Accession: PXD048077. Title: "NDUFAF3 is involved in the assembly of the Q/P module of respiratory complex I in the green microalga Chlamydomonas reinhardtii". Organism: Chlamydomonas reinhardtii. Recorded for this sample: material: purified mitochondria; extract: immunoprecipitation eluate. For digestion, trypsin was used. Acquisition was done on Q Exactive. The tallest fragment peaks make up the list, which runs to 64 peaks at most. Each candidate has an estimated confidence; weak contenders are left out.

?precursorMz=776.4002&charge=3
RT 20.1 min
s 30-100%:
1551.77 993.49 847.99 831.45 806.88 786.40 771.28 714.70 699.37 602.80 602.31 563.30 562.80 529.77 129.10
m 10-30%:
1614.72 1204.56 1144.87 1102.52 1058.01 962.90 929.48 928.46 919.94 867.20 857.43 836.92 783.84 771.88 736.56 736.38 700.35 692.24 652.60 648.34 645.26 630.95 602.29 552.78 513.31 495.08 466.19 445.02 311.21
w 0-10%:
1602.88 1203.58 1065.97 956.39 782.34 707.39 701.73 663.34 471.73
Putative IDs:
  VLEEQGHQPNAPVAASPPSPSSK (90%)
Modified residues: none
Error: +10.1 ppm
Matched intensity: 34%
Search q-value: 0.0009
Organism: Chlamydomonas reinhardtii
Neutral mass: 2326.179 Da
Order not shown by the fragments: V1-L2, E4-A11, P12-V13, P18-K23
Fragment ions: 129.10 -> y1-H2O, 562.80 -> y12 2+, 602.29 -> b11 2+, 602.31 -> y6, 699.37 -> y7, 700.35 -> b13 2+, 786.40 -> y8, 857.43 -> y9, 919.94 -> y19-H2O 2+, 928.46 -> y10, 993.49 -> y20 2+, 1058.01 -> y21 2+, 1203.58 -> b11